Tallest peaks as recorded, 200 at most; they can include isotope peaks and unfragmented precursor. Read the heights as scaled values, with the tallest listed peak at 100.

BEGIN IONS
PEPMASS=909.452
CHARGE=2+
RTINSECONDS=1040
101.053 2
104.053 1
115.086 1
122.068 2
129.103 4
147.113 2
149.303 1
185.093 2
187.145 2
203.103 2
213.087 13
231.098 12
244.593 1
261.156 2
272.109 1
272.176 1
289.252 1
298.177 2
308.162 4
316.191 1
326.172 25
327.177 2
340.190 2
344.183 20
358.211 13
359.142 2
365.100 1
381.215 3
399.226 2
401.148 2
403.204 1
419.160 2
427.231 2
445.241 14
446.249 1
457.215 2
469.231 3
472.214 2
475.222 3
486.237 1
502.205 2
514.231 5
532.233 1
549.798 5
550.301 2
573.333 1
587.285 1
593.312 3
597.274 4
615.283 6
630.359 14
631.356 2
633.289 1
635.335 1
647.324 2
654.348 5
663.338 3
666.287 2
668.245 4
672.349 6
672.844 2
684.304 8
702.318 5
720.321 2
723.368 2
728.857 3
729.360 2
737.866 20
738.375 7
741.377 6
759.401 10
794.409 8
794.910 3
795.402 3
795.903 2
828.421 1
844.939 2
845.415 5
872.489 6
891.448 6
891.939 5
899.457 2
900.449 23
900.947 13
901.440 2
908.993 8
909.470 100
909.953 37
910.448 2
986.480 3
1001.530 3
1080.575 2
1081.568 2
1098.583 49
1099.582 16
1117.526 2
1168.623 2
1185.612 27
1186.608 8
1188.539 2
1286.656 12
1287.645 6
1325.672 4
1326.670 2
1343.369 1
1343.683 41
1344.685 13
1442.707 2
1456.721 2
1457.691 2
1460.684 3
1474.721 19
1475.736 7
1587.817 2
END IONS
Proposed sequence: ETIMGTSPEIEGKSPNK (0.99)
Mods: none; Theoretical neutral mass: 1816.8877 Da; Bond coverage: 16 of 16; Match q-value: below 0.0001; Protein: Elongation factor 2 (fusA, Q6LXI2); Residues: 471-487; Protein's organism: Methanococcus maripaludis; Measured neutral mass: 1816.889 Da; Residues the ladder does not order: none
Marked peaks:
y10 1098.58
y13 1343.68
y11 1185.61
b3-H2O 326.17
precursor-H2O++ 900.45
b3 344.18
y14++ 737.87
y14 1474.72
y10 iso1 1099.58
y6 630.36
y4 445.24
precursor-H2O++ iso1 900.95
y13 iso1 1344.69
b2-H2O 213.09
y3 358.21
y12 1286.66
b2 231.10
y7 759.40
y11 iso1 1186.61
y15++ 794.41
y14 iso1 1475.74
b6-H2O 615.28
y13++ 672.35
y8 872.49
b7-H2O 702.32
y10++ 549.80
int(PEIEGK) 654.35
b5-H2O 514.23
y1-H2O 129.10
y13-H2O 1325.67
y9 1001.53
int(PEIE) 469.23
y15++ iso1 794.91
y11++ 593.31
b14 1460.68
y14-H2O++ 728.86
b4 475.22
y13-H2O++ 663.34
y14-H2O++ iso1 729.36
y10++ iso1 550.30
y16++ 844.94
b3-H2O iso1 327.18
y14-H2O 1456.72
y1 147.11
y2 261.16
y6 iso1 631.36
y13-H2O iso1 1326.67
b14-H2O 1442.71
b4-H2O 457.22
y10-NH3 1081.57
int(PEI) 340.19
a2 203.10
y15 1587.82
b7 720.32
y10-H2O 1080.58
y14-NH3 1457.69
b11 1188.54
int(SP) 185.09
y4-H2O 427.23
b6 633.29
y5 573.33
Imm-M 104.05
a3 316.19
y4 iso1 446.25
int(TIMG) 403.20

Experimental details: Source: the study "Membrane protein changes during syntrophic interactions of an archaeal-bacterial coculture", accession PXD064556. Species listed for the study: Nitratidesulfovibrio vulgaris str. Hildenborough and Methanococcus maripaludis S2. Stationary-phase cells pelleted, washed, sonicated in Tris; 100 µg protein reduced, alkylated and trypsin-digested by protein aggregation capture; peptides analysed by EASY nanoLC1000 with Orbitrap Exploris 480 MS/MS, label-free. Proteolysis: trypsin. The mass spectrometer used was Orbitrap Exploris 480, with HCD as the fragmentation method.